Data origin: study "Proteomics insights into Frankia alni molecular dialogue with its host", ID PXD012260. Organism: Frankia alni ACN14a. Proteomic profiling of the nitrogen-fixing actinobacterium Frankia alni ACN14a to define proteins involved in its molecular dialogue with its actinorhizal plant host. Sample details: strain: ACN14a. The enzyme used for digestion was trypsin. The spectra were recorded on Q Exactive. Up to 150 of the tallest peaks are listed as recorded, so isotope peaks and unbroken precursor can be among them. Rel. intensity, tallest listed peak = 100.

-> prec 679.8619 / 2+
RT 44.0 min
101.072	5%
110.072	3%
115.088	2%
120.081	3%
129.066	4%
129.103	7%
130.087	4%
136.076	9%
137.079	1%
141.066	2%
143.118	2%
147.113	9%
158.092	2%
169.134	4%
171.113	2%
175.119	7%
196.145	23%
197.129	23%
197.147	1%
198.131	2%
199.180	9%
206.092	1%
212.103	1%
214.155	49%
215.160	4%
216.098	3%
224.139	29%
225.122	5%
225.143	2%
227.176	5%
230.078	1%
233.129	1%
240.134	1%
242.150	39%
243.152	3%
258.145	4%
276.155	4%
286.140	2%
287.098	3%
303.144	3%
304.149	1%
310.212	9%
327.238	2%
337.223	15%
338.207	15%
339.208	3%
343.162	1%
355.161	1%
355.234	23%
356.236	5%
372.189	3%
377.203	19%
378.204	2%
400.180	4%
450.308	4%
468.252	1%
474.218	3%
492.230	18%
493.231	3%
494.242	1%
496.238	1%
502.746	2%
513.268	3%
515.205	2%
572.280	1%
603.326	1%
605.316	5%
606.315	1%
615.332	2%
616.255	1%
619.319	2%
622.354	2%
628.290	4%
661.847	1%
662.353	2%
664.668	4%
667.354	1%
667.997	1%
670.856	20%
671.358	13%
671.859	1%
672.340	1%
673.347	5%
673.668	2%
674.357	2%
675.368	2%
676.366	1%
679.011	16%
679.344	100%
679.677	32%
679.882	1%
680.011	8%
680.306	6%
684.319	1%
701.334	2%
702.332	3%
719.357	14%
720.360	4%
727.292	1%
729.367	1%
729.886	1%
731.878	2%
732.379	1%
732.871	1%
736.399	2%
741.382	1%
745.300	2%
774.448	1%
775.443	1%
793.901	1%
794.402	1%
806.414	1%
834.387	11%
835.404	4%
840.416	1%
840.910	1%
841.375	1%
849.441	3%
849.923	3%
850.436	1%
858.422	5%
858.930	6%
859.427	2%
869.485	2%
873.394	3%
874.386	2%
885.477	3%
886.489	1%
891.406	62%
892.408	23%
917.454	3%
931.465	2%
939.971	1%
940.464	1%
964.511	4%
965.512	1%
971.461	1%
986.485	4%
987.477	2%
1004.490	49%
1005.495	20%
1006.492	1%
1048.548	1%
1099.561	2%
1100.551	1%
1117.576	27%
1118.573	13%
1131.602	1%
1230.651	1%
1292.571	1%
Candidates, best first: {"QLILGDNLDTEK": "high"}
Mods: none
Elemental formula: C58H99N15O22
Calculated monoisotopic mass: 1357.7089 Da
Intensity explained: 61%
Backbone bonds with an ion: 11 of 11
Order not shown by the fragments: none
Fragment ions: 891.406: y8, 214.155: a2, 1004.490: y9, 242.150: b2, 224.139: b2-H2O, 1117.576: y10, 355.234: b3, 892.408: y8 isotope, 1005.495: y9 isotope, 670.856: precursor-H2O 2+, 377.203: y3, 492.230: y4, 337.223: b3-H2O, 338.207: b3-NH3, 719.357: y6, 1118.573: y10 isotope, 671.358: precursor-H2O 2+ isotope, 834.387: y7, 199.180: int LI-CO, 147.113: y1, 129.103: y1-H2O, 225.122: b2-NH3, 605.316: y5, 356.236: b3 isotope, 101.072: a1, 227.176: int LI, 400.180: int LGDN, 258.145: y2-H2O, 720.360: y6 isotope, 450.308: b4-H2O, 964.511: b9-H2O, 130.087: y1-NH3, 276.155: y2, 986.485: y9-H2O, 215.160: a2 isotope, 873.394: y8-H2O, 474.218: y4-H2O, 243.152: b2 isotope, 287.098: int GDN, 702.332: y6-NH3, 493.231: y4 isotope, 339.208: b3-NH3 isotope, 502.746: y9 2+, 736.399: b7-H2O, 874.386: y8-NH3, 378.204: y3 isotope, 171.113: int LG, 622.354: b6-H2O, 143.118: int LG-CO, 286.140: int LGD, 327.238: a3, 1099.561: y10-H2O, 225.143: b2-H2O isotope, 1100.551: y10-NH3, 1230.651: y11, 965.512: b9-H2O isotope, 606.315: y5 isotope, 1006.492: y9 2nd isotope, 343.162: int DNL, 671.859: precursor-H2O 2+ 2nd isotope, 230.078: int DN